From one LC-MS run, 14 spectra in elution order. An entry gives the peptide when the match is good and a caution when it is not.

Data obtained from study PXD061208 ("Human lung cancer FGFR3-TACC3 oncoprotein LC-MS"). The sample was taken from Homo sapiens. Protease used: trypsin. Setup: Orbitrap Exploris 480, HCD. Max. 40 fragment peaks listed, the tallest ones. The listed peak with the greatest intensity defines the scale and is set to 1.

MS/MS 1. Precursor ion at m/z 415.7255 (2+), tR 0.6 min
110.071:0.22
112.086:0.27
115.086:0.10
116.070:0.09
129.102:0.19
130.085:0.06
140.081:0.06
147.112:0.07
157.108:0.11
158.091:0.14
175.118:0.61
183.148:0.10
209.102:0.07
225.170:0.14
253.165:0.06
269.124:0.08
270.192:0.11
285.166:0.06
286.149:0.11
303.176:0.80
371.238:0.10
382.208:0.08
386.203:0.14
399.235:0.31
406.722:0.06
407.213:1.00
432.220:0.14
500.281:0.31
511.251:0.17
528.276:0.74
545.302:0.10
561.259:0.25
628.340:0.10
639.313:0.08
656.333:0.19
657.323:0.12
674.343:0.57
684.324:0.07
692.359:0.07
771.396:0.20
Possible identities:
1. RLEDAAR: likely, 80%
What each peak is: 175.118 -> y1 +R; 432.220 -> y4 +DAA; 561.259 -> y5 +E; 674.343 -> y6 +L; 270.192 -> b2 +RL; 399.235 -> b3 +E; 656.333 -> b6 +DAA; 157.108 -> y1-H2O; 158.091 -> y1-NH3; 657.323 -> y6-NH3; 253.165 -> b2-NH3; 382.208 -> b3-NH3; 639.313 -> b6-NH3; 371.238 -> a3; 628.340 -> a6; 406.722 -> precursor-H2O^2; 407.213 -> precursor-NH3^2; 112.086 -> immonium R-NH3

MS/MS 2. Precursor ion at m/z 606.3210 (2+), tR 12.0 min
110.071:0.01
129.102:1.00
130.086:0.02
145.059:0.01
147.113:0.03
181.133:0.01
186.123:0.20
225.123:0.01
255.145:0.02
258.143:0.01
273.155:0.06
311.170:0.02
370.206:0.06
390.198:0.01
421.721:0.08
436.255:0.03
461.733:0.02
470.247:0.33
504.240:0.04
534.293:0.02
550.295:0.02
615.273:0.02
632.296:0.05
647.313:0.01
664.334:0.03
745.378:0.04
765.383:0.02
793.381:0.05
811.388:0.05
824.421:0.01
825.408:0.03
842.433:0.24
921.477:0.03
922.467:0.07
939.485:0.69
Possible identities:
1. SGKPPLQNNEK: near certain, 99%
PTMs: none | Elemental formula: C51H86N16O18 | Protein's organism: Homo sapiens | Residues the ladder does not order: S1-G2, N9-E10
What each peak is: 147.113 -> y1 +K; 390.198 -> y3 +NE; 504.240 -> y4 +N; 632.296 -> y5 +Q; 745.378 -> y6 +L; 842.433 -> y7 +P; 421.721 -> y7^2; 939.485 -> y8 +P; 470.247 -> y8^2; 534.293 -> y9^2 +K; 145.059 -> b2 +SG; 273.155 -> b3 +K; 370.206 -> b4 +P; 129.102 -> y1-H2O; 130.086 -> y1-NH3; 258.143 -> y2-H2O; 615.273 -> y5-NH3; 824.421 -> y7-H2O; 825.408 -> y7-NH3; 921.477 -> y8-H2O; 922.467 -> y8-NH3; 461.733 -> y8-NH3^2; 255.145 -> b3-H2O; 186.123 -> internal GK; 436.255 -> internal PPLQ; 550.295 -> internal PPLQN; 664.334 -> internal PPLQNN

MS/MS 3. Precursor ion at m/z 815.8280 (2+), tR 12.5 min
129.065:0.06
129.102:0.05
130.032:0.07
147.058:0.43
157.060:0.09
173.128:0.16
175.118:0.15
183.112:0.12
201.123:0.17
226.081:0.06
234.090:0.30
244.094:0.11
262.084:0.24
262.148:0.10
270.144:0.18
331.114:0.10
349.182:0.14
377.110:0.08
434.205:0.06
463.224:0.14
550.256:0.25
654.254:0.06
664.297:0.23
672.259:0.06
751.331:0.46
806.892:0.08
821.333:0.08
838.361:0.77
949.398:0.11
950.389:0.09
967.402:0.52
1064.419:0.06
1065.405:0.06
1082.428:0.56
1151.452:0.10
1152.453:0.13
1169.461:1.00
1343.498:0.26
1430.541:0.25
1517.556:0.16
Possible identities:
1. ISSC[+71.0371]SDESSNSNSSR: very likely, 90%
Protein's organism: Homo sapiens
What each peak is: 175.118 -> y1 +R; 262.148 -> y2 +S; 349.182 -> y3 +S; 463.224 -> y4 +N; 550.256 -> y5 +S; 664.297 -> y6 +N; 751.331 -> y7 +S; 838.361 -> y8 +S; 967.402 -> y9 +E; 1082.428 -> y10 +D; 1169.461 -> y11 +S; 1343.498 -> y12 +C[+71.0371]; 672.259 -> y12^2; 1430.541 -> y13 +S; 1517.556 -> y14 +S; 201.123 -> b2 +IS; 821.333 -> y8-NH3; 949.398 -> y9-H2O; 1064.419 -> y10-H2O; 1065.405 -> y10-NH3; 1151.452 -> y11-H2O; 183.112 -> b2-H2O; 270.144 -> b3-H2O; 173.128 -> a2; 234.090 -> internal SC[+71.0371]-CO; 262.084 -> internal SC[+71.0371]; 377.110 -> internal C[+71.0371]SD; 1152.453 -> y11-H2O M+1

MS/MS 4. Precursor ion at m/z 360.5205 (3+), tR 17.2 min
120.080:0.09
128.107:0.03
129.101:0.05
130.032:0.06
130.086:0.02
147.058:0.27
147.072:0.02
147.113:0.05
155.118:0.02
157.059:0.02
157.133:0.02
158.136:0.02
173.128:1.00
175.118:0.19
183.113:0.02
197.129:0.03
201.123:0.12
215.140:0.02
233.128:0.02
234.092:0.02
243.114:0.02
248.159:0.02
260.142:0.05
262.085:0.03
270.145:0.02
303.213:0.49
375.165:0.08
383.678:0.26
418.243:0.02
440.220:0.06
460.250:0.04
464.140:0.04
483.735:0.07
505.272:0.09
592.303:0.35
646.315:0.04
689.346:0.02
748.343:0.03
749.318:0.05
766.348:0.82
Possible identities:
1. ISIC[+71.0371]SSDKR: very likely, 90%
Protein's organism: Homo sapiens
What each peak is: 175.118 -> y1 +R; 303.213 -> y2 +K; 418.243 -> y3 +D; 505.272 -> y4 +S; 592.303 -> y5 +S; 766.348 -> y6 +C[+71.0371]; 383.678 -> y6^2; 440.220 -> y7^2 +I; 483.735 -> y8^2 +S; 201.123 -> b2 +IS; 748.343 -> y6-H2O; 749.318 -> y6-NH3; 375.165 -> y6-NH3^2; 183.113 -> b2-H2O; 173.128 -> a2; 234.092 -> internal C[+71.0371]S-CO; 262.085 -> internal C[+71.0371]S; 464.140 -> internal C[+71.0371]SSD

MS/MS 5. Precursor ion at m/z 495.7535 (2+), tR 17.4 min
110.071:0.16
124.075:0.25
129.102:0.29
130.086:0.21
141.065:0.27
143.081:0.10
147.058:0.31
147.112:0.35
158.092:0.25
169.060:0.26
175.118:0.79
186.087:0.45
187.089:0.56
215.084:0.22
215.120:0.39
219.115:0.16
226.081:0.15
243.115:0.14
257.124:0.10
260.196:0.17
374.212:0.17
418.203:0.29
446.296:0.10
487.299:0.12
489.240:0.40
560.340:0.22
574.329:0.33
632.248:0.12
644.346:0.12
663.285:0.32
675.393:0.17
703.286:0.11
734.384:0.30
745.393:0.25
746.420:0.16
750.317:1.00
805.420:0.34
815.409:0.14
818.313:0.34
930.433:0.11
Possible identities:
1. ANAC[+71.0371]NSVIK: very likely, 90%
Protein's organism: Homo sapiens
What each peak is: 147.112 -> y1 +K; 260.196 -> y2 +I; 446.296 -> y4 +SV; 560.340 -> y5 +N; 734.384 -> y6 +C[+71.0371]; 805.420 -> y7 +A; 186.087 -> b2 +AN; 257.124 -> b3 +A; 632.248 -> b6 +C[+71.0371]NS; 129.102 -> y1-H2O; 130.086 -> y1-NH3; 169.060 -> b2-NH3; 158.092 -> a2

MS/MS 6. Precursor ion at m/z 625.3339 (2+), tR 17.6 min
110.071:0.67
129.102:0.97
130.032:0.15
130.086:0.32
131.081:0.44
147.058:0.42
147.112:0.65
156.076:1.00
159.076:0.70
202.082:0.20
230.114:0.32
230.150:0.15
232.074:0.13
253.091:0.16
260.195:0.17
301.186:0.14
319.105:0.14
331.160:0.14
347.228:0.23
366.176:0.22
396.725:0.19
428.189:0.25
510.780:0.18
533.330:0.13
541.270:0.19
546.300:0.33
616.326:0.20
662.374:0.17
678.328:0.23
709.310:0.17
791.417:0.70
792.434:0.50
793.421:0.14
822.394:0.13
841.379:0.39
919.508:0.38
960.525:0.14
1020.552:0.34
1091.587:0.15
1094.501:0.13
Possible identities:
1. SAATKEESVSLK: near certain, 99%
PTMs: none | Elemental formula: C52H92N14O21 | Protein's organism: Homo sapiens | Residues the ladder does not order: S1-A2, S8-V9
What each peak is: 147.112 -> y1 +K; 260.195 -> y2 +L; 347.228 -> y3 +S; 533.330 -> y5 +SV; 662.374 -> y6 +E; 791.417 -> y7 +E; 919.508 -> y8 +K; 1020.552 -> y9 +T; 510.780 -> y9^2; 1091.587 -> y10 +A; 546.300 -> y10^2; 159.076 -> b2 +SA; 230.114 -> b3 +A; 331.160 -> b4 +T; 129.102 -> y1-H2O; 130.086 -> y1-NH3; 131.081 -> a2; 616.326 -> precursor-H2O^2; 230.150 -> internal TK; 301.186 -> internal ATK

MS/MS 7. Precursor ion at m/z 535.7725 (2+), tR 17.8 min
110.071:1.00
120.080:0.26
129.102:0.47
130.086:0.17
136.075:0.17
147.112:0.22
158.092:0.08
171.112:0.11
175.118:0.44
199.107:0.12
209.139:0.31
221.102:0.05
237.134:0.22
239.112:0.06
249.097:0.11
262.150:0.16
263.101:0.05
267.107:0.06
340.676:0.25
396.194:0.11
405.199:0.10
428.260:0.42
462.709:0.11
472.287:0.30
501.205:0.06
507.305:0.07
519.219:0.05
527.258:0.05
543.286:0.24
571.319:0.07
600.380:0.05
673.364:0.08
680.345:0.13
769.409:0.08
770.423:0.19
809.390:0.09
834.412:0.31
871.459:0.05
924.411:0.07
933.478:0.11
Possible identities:
1. HVAVIC[+71.0371]DSR: very likely, 90%
Protein's organism: Homo sapiens
What each peak is: 175.118 -> y1 +R; 262.150 -> y2 +S; 834.412 -> y7; 933.478 -> y8 +V; 237.134 -> b2 +HV; 809.390 -> b7; 405.199 -> b7^2; 158.092 -> y1-NH3; 267.107 -> y4-H2O^2; 396.194 -> b7-H2O^2; 209.139 -> a2; 527.258 -> precursor-NH3^2; 171.112 -> internal VA; 110.071 -> immonium H

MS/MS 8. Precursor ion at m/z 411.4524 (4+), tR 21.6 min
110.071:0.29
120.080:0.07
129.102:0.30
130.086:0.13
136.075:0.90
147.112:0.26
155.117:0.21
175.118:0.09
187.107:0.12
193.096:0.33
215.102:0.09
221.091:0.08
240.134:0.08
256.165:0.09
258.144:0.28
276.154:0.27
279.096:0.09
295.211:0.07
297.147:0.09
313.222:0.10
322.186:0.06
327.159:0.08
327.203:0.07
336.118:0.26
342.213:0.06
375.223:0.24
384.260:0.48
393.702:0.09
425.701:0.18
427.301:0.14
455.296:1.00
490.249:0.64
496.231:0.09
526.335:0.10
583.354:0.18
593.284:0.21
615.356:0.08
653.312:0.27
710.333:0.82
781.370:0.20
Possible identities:
1. HKNM[+15.9949]SVHLSPC[+71.0371]FR: very likely, 90%
Protein's organism: Homo sapiens
What each peak is: 175.118 -> y1 +R; 322.186 -> y2 +F; 496.231 -> y3 +C[+71.0371]; 593.284 -> y4 +P; 297.147 -> y4^2; 425.701 -> b7^2; 110.071 -> immonium H; 120.080 -> immonium F

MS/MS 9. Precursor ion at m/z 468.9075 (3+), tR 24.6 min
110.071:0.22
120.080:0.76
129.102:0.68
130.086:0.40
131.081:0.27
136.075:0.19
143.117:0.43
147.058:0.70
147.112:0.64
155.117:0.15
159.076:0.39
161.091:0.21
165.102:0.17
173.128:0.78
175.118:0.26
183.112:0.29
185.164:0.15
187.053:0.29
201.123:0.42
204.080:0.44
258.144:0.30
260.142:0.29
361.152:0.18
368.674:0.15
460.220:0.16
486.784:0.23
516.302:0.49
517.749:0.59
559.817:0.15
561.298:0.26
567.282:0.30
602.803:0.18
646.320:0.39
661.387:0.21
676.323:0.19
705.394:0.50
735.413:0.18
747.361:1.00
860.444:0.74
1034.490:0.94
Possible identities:
1. LSAVC[+71.0371]IADREEK: very likely, 90%
Protein's organism: Homo sapiens
What each peak is: 147.112 -> y1 +K; 561.298 -> y4 +REE; 676.323 -> y5 +D; 747.361 -> y6 +A; 860.444 -> y7 +I; 1034.490 -> y8 +C[+71.0371]; 517.749 -> y8^2; 567.282 -> y9^2 +V; 602.803 -> y10^2 +A; 646.320 -> y11^2 +S; 201.123 -> b2 +LS; 129.102 -> y1-H2O; 130.086 -> y1-NH3; 258.144 -> y2-H2O; 183.112 -> b2-H2O; 173.128 -> a2; 131.081 -> internal SA-CO; 159.076 -> internal SA

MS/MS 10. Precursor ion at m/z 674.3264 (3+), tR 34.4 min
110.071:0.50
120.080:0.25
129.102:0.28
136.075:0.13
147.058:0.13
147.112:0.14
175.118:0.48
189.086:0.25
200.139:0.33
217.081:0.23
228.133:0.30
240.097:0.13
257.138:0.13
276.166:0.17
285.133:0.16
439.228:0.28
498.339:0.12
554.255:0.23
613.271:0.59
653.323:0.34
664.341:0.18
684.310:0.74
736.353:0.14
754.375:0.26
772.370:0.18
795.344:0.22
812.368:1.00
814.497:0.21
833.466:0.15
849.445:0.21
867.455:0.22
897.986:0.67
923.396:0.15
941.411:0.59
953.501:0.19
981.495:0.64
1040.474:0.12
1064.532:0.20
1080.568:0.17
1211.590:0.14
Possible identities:
1. SESIHVTLNVEQAC[+71.0371]YTR: very likely, 90%
Protein's organism: Homo sapiens
What each peak is: 175.118 -> y1 +R; 276.166 -> y2 +T; 439.228 -> y3 +Y; 613.271 -> y4 +C[+71.0371]; 684.310 -> y5 +A; 812.368 -> y6 +Q; 941.411 -> y7 +E; 1040.474 -> y8 +V; 217.081 -> b2 +SE; 554.255 -> b5 +SIH; 653.323 -> b6 +V; 754.375 -> b7 +T; 867.455 -> b8 +L; 981.495 -> b9 +N; 1080.568 -> b10 +V; 795.344 -> y6-NH3; 923.396 -> y7-H2O; 736.353 -> b7-H2O; 849.445 -> b8-H2O; 189.086 -> a2; 953.501 -> a9; 200.139 -> internal LN-CO; 228.133 -> internal LN; 110.071 -> immonium H; 136.075 -> immonium Y

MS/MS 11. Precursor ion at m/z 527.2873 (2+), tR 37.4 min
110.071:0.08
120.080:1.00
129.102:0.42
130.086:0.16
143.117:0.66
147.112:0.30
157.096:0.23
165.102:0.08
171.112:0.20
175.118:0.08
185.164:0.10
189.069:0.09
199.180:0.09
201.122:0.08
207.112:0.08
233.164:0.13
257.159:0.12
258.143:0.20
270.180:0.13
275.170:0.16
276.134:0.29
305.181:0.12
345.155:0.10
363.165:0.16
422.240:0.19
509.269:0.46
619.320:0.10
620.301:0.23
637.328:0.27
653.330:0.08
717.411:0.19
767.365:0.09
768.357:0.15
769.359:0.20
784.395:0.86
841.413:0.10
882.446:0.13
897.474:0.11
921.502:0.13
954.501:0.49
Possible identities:
1. VGIFQSFQK: near certain, 99%
PTMs: none | Elemental formula: C50H76N12O13 | Protein's organism: Homo sapiens | Residues the ladder does not order: none
What each peak is: 147.112 -> y1 +K; 275.170 -> y2 +Q; 422.240 -> y3 +F; 509.269 -> y4 +S; 637.328 -> y5 +Q; 784.395 -> y6 +F; 897.474 -> y7 +I; 954.501 -> y8 +G; 157.096 -> b2 +VG; 270.180 -> b3 +I; 130.086 -> y1-NH3; 257.159 -> y2-H2O; 258.143 -> y2-NH3; 619.320 -> y5-H2O; 620.301 -> y5-NH3; 767.365 -> y6-NH3; 129.102 -> a2; 143.117 -> internal GI-CO; 171.112 -> internal GI; 276.134 -> internal FQ; 345.155 -> internal FQS-H2O; 363.165 -> internal FQS; 120.080 -> immonium F

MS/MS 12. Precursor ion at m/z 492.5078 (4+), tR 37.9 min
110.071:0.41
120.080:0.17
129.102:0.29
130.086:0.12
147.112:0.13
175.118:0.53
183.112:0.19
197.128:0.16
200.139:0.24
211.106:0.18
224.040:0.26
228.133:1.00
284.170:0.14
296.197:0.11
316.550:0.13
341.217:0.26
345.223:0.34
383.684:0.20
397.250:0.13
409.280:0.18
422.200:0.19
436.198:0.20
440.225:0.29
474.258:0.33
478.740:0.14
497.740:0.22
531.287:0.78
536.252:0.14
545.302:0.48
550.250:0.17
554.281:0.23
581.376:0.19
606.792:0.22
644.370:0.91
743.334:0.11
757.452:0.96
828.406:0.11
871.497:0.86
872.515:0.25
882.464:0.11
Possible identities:
1. LDPHLDHPC[+71.0371]LPLAEAVR: very likely, 90%
Protein's organism: Homo sapiens
What each peak is: 175.118 -> y1 +R; 345.223 -> y3 +AV; 545.302 -> y5 +AE; 550.250 -> b9^2; 606.792 -> b10^2 +L; 211.106 -> b2-H2O; 110.071 -> immonium H

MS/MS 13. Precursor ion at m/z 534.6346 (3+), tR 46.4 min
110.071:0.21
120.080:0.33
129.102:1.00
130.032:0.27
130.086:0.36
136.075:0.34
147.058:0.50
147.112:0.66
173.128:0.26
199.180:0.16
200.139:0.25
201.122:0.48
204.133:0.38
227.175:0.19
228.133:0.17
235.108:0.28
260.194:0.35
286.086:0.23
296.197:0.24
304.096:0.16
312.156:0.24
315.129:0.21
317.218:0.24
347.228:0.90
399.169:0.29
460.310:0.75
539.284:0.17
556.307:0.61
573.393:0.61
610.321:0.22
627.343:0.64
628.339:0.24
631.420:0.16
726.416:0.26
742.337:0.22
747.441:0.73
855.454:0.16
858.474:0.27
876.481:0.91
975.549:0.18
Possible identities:
1. AKINEAVEC[+71.0371]LLSLK: very likely, 90%
Protein's organism: Homo sapiens
What each peak is: 147.112 -> y1 +K; 260.194 -> y2 +L; 347.228 -> y3 +S; 460.310 -> y4 +L; 573.393 -> y5 +L; 747.441 -> y6 +C[+71.0371]; 876.481 -> y7 +E; 975.549 -> y8 +V; 200.139 -> b2 +AK; 556.307 -> b5 +INE; 627.343 -> b6 +A; 726.416 -> b7 +V; 855.454 -> b8 +E; 628.339 -> b11^2 +C[+71.0371]LL; 129.102 -> y1-H2O; 130.086 -> y1-NH3; 858.474 -> y7-H2O; 296.197 -> b3-NH3; 539.284 -> b5-NH3; 610.321 -> b6-NH3; 173.128 -> internal LS-CO; 199.180 -> internal LL-CO; 201.122 -> internal LS; 227.175 -> internal LL; 228.133 -> internal IN; 286.086 -> internal EC[+71.0371]-H2O; 304.096 -> internal EC[+71.0371]; 315.129 -> internal NEA

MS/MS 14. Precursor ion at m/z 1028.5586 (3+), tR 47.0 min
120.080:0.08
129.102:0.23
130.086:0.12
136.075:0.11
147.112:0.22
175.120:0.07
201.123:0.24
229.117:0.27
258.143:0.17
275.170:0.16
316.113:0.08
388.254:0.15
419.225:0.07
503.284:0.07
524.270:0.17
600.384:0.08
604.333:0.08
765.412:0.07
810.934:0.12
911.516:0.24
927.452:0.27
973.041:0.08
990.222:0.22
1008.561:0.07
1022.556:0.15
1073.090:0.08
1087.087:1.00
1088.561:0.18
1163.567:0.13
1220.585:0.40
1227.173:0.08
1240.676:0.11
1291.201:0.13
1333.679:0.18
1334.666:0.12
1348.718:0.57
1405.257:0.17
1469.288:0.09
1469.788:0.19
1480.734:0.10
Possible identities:
1. DLPRPSEVNETILRPLNVEPPLTDLQK: very likely, 90%
PTMs: none | Elemental formula: C136H227N37O44 | Protein's organism: Homo sapiens | Residues the ladder does not order: P3-R14, P15-N17, P20-L22
What each peak is: 147.112 -> y1 +K; 275.170 -> y2 +Q; 388.254 -> y3 +L; 503.284 -> y4 +D; 604.333 -> y5 +T; 911.516 -> y8 +PPL; 990.222 -> y26^3; 229.117 -> b2 +DL; 810.934 -> b14^2; 973.041 -> b17^2 +PLN; 1022.556 -> b18^2 +V; 1087.087 -> b19^2 +E; 1240.676 -> b22^2 +PPL; 1291.201 -> b23^2 +T; 1348.718 -> b24^2 +D; 1405.257 -> b25^2 +L; 1469.288 -> b26^2 +Q; 129.102 -> y1-H2O; 130.086 -> y1-NH3; 258.143 -> y2-NH3; 1220.585 -> b11-H2O; 1333.679 -> b12-H2O; 1334.666 -> b12-NH3; 201.123 -> a2; 524.270 -> internal PPLTD; 1469.788 -> b26^2 M+1